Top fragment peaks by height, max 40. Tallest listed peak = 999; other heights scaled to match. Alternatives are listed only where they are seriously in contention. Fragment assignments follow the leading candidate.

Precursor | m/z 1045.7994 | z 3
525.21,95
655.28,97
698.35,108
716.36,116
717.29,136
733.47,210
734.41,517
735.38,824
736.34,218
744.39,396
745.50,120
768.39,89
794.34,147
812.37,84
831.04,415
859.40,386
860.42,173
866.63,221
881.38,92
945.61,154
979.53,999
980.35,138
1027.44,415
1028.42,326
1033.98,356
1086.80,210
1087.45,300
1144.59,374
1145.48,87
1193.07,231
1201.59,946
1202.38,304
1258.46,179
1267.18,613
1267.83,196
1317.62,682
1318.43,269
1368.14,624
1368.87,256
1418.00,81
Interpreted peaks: 859.40 = y8 | 831.04 = y15^2+ | 866.63 = y16^2+ | 979.53 = y18^2+ | 1087.45 = y20^2+ | 1144.59 = y21^2+ | 1201.59 = y22^2+ | 1267.18 = y23^2+ | 1317.62 = y24^2+ | 1368.14 = y25^2+ | 1418.00 = y26^2+ | 945.61 = y26^3+ | 734.41 = b7 | 716.36 = b7-H2O | 717.29 = y13^2+ or b7-NH3 | 860.42 = y8 M+1
Best hit: DGEVTTMNDTNPEAPMEVDETANKIDGNK
Certainty: 0.90
Calculated monoisotopic mass: 3134.3656 Da; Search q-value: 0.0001; Observed mass: 3134.376 Da; Order not shown by the fragments: D1-E3, T10-N11, P12-E13, P15-T21, A22-K29

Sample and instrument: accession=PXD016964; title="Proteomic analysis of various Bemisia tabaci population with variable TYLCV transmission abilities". Source species: Bemisia tabaci. The sample: material: whole adult insects; medium: cotton seedlings. Digestion was done with trypsin. MS instrument: LTQ Orbitrap Velos. The fragment scans are low resolution (about ±0.5 m/z).